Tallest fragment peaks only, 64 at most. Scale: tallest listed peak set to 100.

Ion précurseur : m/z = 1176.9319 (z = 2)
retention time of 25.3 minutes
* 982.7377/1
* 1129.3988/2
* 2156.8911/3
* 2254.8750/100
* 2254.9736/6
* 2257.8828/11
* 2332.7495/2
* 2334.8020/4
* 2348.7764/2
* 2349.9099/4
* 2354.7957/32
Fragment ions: no ion series assigned
Possible peptides: {"ES(+79.97)EDKPEIEDVGS(+79.97)DEEEEK": "tentative"}

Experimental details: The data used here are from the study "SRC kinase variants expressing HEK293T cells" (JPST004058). organism=Homo sapiens. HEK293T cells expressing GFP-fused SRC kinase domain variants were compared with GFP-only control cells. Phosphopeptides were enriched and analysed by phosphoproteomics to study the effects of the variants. Conditions of this sample: strain: HEK293T; material: cell lysate; extract: TiO2 phosphopeptide enrichment; genotype: GFP only (control). Protease: trypsin.